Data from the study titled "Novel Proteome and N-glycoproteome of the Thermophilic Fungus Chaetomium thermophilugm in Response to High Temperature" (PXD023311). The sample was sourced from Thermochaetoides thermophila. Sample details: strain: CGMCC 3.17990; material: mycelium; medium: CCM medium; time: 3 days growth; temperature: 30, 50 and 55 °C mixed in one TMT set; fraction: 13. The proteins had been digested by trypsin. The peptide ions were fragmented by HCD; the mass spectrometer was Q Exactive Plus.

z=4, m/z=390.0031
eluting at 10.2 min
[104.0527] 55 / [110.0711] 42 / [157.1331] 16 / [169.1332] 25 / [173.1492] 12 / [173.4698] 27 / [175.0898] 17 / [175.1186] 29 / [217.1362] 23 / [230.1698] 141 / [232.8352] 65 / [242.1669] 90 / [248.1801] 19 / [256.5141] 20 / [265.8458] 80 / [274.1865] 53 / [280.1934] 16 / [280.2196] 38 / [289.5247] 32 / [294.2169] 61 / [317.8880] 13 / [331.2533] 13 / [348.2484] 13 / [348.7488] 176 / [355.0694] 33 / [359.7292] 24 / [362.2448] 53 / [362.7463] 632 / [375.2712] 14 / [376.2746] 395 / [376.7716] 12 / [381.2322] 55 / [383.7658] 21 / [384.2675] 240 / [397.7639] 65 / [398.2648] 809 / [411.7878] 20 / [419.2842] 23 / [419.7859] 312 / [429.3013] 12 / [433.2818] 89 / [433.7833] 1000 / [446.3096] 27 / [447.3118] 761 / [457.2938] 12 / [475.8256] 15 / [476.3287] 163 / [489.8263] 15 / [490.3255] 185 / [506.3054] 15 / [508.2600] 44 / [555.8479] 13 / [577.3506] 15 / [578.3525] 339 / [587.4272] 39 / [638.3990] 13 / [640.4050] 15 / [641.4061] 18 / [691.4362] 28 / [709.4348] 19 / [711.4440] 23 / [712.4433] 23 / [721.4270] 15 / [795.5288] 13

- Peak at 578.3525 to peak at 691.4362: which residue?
  They sit 113.0837 apart, and that matches leucine or isoleucine (L/I) (residue mass 113.0841).

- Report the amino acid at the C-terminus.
  Lysine [K].

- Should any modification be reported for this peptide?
  Yes: a TMT 6/10/11-plex tag on the N-terminus, a TMT 6/10/11-plex tag on K1 and a TMT 6/10/11-plex tag on K8.

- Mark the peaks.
  104.0527 = immonium M, 110.0711 = immonium H, 230.1698 = whole tag, 242.1669 = b(2)+++, 265.8458 = b(3)+++, 289.5247 = b(4)+++, 294.2169 = b(1)++, 362.7463 = b(2)++, 376.2746 = y(1), 398.2648 = b(3)++, 429.3013 = y(2)-H2O, 433.7833 = b(4)++, 447.3118 = y(2), 490.3255 = b(5)++, 555.8479 = b(6)++, 578.3525 = y(3), 587.4272 = b(1), 691.4362 = y(4), 795.5288 = b(3)

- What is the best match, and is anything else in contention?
  [TMT6plex]-K[TMT6plex]HAAIMAK[TMT6plex] (99%)

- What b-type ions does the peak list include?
  b1, b2, b3, b4, b5 and b6.

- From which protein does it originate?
  Uncharacterized protein (CTHT_0055110, G0SBX2, Chaetomium thermophilum), residues 226 to 233.

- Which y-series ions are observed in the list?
  y1, y2, y3 and y4.